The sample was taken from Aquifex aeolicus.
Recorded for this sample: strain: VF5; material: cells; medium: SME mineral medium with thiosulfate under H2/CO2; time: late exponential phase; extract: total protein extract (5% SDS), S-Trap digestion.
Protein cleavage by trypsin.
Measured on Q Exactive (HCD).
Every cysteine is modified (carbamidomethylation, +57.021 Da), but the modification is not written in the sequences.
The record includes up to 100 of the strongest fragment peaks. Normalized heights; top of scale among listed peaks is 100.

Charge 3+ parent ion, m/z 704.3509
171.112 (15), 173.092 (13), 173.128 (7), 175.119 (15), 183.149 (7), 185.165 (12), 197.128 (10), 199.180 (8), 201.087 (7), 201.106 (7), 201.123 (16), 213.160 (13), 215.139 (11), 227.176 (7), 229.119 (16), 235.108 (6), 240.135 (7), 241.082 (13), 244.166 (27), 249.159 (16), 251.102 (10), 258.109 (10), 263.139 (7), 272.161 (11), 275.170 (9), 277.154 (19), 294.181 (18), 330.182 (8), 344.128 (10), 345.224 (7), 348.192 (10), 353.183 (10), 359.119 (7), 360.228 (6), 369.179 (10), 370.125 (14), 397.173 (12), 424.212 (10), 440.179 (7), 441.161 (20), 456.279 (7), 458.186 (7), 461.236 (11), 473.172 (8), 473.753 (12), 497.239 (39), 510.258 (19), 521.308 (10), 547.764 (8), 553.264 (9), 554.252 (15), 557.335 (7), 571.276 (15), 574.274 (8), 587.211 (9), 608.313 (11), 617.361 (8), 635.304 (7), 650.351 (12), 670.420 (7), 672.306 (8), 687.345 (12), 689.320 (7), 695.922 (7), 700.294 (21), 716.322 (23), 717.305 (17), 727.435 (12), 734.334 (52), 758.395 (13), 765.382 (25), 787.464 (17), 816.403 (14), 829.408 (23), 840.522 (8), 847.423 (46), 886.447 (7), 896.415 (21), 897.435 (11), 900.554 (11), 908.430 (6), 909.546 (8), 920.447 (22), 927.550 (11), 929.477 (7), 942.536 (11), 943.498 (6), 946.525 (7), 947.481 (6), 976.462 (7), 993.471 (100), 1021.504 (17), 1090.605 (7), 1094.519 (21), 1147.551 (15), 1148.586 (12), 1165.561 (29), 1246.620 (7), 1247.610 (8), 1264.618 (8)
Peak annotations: y2+ (294.181) | y4+ (521.308) | y5+ (650.351) | y6+ (765.382) | y7+ (896.415) | y8+ (993.471) | y8++ (497.239) | y9+ (1094.519) | y9++ (547.764) | y10+ (1165.561) | y11+ (1264.618) | b2+ (258.109) | b4+ (458.186) | b5+ (571.276) | b6+ (734.334) | b7+ (847.423) | y2-NH3+ (277.154) | y10-H2O+ (1147.551) | y10-H2O++ (574.274) | y11-H2O+ (1246.620) | y11-NH3+ (1247.610) | b2-NH3+ (241.082) | b3-NH3+ (370.125) | b4-H2O+ (440.179) | b4-NH3+ (441.161) | b5-H2O+ (553.264) | b5-NH3+ (554.252) | b6-H2O+ (716.322) | b6-NH3+ (717.305) | b7-H2O+ (829.408) | VA internal (171.112) | AT internal (173.092) | IV-CO internal (185.165) | EA internal (201.087) | IV internal (213.160) | VAT internal (272.161) | PMD internal (344.128) | ALY internal (348.192) | DEN internal (359.119) | PMDE internal (473.172) | PMDEN internal (587.211) | PMDENL internal (700.294)
Peptide: QEEALYIVATPMDENLFK
Assignment confidence: 99%
Mods: none
Theoretical neutral mass: 2110.0293 Da
Precursor mass error: +0.8 ppm
Share of listed intensity explained: 56%
Protein's organism: Aquifex aeolicus
Neutral mass: 2110.031 Da